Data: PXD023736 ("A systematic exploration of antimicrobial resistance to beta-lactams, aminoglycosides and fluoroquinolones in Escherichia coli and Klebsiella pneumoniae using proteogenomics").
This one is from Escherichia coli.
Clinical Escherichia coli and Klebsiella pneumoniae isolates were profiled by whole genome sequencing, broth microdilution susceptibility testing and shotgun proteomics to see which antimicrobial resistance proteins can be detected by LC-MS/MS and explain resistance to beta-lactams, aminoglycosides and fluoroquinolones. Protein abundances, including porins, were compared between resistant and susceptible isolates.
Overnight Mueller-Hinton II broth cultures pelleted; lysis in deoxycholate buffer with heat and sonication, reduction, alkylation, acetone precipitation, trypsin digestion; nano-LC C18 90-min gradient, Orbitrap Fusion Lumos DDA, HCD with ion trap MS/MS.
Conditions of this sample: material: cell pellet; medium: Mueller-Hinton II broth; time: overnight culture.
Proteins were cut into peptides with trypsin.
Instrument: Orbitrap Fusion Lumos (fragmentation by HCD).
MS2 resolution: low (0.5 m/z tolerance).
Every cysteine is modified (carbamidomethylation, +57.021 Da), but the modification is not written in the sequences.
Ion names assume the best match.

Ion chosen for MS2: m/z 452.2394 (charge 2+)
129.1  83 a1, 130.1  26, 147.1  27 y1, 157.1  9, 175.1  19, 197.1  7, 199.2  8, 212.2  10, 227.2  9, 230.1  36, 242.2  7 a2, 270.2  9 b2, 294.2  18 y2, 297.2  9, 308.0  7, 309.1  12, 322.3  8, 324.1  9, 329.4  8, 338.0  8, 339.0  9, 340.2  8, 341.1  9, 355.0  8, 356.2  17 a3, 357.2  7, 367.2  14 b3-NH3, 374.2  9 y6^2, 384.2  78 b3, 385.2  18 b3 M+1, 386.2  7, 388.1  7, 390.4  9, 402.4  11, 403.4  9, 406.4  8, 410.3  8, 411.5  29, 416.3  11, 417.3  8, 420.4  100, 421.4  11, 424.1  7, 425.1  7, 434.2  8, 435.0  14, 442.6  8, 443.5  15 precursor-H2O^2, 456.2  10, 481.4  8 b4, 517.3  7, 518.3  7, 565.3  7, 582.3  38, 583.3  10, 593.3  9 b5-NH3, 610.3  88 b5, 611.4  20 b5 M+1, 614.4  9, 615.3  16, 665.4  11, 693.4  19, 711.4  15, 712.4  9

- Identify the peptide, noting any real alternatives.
  RINPEM(+15.99)K
Est. probability: 0.99

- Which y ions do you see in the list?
  y1, y2 and y6.

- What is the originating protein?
  6-phospho-beta-glucosidase BglA (bglA, Q46829), residues 231 to 237.

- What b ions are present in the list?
  b2, b3, b4 and b5.